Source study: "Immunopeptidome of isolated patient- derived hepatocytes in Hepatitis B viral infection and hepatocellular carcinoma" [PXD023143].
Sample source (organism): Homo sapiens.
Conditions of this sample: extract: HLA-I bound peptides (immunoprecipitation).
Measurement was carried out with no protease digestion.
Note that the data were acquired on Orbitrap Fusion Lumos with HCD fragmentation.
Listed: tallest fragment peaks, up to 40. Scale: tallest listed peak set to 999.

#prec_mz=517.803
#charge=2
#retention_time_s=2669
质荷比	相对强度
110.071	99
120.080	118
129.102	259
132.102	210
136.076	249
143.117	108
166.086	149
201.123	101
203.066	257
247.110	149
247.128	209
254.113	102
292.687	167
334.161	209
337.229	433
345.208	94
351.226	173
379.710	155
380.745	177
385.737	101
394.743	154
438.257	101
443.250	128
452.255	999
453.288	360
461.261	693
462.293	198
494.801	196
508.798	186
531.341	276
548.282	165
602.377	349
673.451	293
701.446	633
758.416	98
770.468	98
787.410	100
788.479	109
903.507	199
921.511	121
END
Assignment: RVFKAVSDI 0.99
Elemental formula: C47H79N13O13
Calculated mass: 1033.5920 Da
Matched intensity: 54%
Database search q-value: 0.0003
From protein: Fermitin family homolog 2 (FERMT2, Q96AC1)
Location: 118-126
Ion assignments: b8²⁺ 452.255 | b6 701.446 | b5 602.377 | a6 673.451 | b4 531.341 | int(SD) 203.066 | y1 132.102 | y3 334.161 | y2 247.128 | b8 903.507 | p-H2O²⁺ 508.798 | b6²⁺ 351.226 | b5-H2O²⁺ 292.687 | b7²⁺ 394.743 | b8-H2O²⁺ 443.250 | immonium F 120.080 | b7 788.479 | b7-H2O²⁺ 385.737 | b7-H2O 770.468